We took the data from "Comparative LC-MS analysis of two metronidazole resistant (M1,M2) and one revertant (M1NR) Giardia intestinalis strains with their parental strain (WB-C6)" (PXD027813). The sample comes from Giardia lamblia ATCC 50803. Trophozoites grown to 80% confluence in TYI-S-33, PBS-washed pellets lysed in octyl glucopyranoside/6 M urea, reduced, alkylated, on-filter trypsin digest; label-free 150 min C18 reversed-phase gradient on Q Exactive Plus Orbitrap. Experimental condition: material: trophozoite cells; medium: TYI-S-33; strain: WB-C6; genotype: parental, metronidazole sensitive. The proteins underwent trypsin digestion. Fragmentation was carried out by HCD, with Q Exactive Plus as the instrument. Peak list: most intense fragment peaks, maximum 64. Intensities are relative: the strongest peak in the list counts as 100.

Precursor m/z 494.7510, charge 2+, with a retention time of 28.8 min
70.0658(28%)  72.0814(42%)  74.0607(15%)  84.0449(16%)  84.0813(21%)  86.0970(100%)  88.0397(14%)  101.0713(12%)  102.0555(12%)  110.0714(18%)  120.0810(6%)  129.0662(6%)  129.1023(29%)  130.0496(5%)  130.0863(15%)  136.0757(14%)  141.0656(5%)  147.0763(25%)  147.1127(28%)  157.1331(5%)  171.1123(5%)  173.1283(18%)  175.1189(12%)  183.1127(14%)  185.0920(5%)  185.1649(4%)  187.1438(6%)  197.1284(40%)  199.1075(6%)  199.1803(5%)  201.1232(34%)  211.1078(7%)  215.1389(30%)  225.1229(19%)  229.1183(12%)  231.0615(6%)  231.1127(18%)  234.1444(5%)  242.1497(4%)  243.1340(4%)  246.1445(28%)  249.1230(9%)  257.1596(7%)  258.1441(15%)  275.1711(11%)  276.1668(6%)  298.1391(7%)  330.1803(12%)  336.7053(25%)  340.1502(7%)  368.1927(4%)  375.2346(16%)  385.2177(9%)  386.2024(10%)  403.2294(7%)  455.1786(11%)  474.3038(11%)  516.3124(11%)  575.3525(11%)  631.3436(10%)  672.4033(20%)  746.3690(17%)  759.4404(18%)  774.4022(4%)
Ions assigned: 84.0449 (immonium E-H2O); 84.0813 (immonium K-NH3); 86.0970 (immonium L/I); 88.0397 (immonium D); 101.0713 (immonium Q); 102.0555 (a1); 129.1023 (y1-H2O); 130.0863 (y1-NH3); 147.1127 (y1); 215.1389 (a2); 225.1229 (b2-H2O); 243.1340 (b2); 257.1596 (y2-H2O); 258.1441 (y2-NH3); 275.1711 (y2); 340.1502 (b3-H2O); 385.2177 (y3-H2O); 386.2024 (y3-NH3); 403.2294 (y3); 455.1786 (b4-H2O); 516.3124 (y4); 631.3436 (y5); 746.3690 (y6)
Leading candidate: ELDDLQQK
Assignment confidence: almost certain, 99%
Monoisotopic mass: 987.4873 Da; Cleavages seen: 6 of 7; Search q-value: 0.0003; Species: Giardia intestinalis; Precursor neutral mass: 987.487 Da; Residues the ladder does not order: E1-L2
Apparently also in the isolation window: EVSPTVVTR [z=2] - 175.1189 (y1); 229.1183 (b2); 276.1668 (y2); 375.2346 (y3); 474.3038 (y4); 575.3525 (y5); 672.4033 (y6); 759.4404 (y7)